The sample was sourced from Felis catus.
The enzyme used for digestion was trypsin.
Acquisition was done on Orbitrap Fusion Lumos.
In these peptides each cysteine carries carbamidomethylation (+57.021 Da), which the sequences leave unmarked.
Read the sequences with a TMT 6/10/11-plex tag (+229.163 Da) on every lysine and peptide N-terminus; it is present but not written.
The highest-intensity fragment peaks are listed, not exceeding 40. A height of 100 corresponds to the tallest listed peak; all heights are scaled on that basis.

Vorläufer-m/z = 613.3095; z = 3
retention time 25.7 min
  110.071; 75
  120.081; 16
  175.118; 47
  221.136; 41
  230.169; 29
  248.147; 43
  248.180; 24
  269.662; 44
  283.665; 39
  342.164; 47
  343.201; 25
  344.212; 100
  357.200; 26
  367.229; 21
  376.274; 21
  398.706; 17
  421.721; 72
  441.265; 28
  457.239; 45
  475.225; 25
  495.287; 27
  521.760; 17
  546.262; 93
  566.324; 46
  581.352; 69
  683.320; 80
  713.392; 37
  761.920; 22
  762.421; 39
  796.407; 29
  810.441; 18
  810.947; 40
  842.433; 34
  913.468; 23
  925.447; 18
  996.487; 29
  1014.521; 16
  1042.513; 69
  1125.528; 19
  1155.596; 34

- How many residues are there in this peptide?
  The peptide is 14 residues long.

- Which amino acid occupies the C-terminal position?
  Arginine (R)

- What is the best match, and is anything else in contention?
  HQAFEAELHANADR
Probability: 99%

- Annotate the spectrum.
  y1 +R 175.118; y4 +NAD 475.225; y5 +A 546.262; y6 +H 683.320; y6 2+ 342.164; y7 +L 796.407; y7 2+ 398.706; y8 +E 925.447; y9 +A 996.487; y10 +E 1125.528; b1 +H 367.229; b2 +Q 495.287; b2 2+ 248.147; b3 +A 566.324; b3 2+ 283.665; b4 +F 713.392; b4 2+ 357.200; b5 +E 842.433; b5 2+ 421.721; b6 +A 913.468; b6 2+ 457.239; b7 +E 1042.513; b7 2+ 521.760; b8 +L 1155.596; a7 1014.521; imm H 110.071; imm F 120.081; whole tag 230.169

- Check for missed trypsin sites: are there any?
  There are none.

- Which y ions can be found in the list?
  y1, y4, y5, y6, y7, y8, y9 and y10.